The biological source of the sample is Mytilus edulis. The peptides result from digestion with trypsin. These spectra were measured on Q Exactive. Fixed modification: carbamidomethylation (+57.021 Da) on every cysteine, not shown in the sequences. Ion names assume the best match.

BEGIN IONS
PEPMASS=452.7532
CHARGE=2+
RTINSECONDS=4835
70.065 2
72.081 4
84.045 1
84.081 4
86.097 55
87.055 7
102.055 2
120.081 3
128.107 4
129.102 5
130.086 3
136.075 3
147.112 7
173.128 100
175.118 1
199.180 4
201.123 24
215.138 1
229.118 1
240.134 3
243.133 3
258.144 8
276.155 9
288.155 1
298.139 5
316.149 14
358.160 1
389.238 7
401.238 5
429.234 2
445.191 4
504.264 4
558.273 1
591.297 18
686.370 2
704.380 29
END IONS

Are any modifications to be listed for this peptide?
Negative.

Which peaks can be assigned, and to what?
y1 147.112
y2 276.155
y3 389.238
y4 504.264
y5 591.297
y6 704.380
b2 201.123
b4 401.238
y1-18 129.102
y1-17 130.086
y2-18 258.144
y6-18 686.370
a2 173.128
internal IE-28 215.138
internal DI 229.118
internal IE 243.133
internal LSD-18 298.139
internal LSD 316.149
internal DIE 358.160
internal LLSD 429.234
internal SDIE 445.191
imm(E-18) 84.045
imm(K-17) 84.081
imm(L/I) 86.097
imm(E) 102.055

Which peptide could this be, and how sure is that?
{"SLLSDIEK": "99%"}